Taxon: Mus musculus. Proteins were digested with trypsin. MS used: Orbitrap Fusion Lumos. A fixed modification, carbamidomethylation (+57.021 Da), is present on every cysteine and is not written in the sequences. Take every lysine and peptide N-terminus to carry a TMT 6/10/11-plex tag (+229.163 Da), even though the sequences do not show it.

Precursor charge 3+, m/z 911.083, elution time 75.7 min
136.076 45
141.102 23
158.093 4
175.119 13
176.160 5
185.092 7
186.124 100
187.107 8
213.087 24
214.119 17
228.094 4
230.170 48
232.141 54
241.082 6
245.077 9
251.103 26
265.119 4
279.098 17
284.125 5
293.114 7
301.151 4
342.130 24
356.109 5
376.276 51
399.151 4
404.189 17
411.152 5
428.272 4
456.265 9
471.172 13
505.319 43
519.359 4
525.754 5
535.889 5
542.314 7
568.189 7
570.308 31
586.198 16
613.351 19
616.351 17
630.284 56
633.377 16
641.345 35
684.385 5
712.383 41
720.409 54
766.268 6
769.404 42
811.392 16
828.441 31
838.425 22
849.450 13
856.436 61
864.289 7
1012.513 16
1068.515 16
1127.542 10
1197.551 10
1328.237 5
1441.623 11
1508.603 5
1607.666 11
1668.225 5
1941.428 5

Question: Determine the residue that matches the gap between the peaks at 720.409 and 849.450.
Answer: Gap 129.041: glutamate (E), residue mass 129.043.

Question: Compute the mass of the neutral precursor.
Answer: 2730.227 Da [(m/z − 1.00728) × 3].

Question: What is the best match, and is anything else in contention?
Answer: PENAAGSPDEEDYDYESQEK (0.99)

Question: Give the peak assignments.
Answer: b7 (856.436); y4 (720.409); y1 (376.276); whole tag (230.170); Imm-Y (136.076); y2 (505.319); b6 (769.404); b5 (712.383); b4 (641.345); b3 (570.308); a7 (828.441); internal DY-CO (251.103); internal PDE (342.130); internal PD (213.087); b7-H2O (838.425); a4 (613.351); internal DY (279.098); y3-NH3 (616.351); y6 (1012.513); b9 (1068.515); internal PDEED (586.198); y3 (633.377); internal PDEE (471.172); y5 (849.450); b12 (1441.623); b10 (1197.551); y7 (1127.542); internal DE (245.077); b2 (456.265); a3 (542.314); internal SP (185.092); internal YE (293.114); a5 (684.385); a2 (428.272); internal YE-CO (265.119)

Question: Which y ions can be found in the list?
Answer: y1, y2, y3, y4, y5, y6 and y7.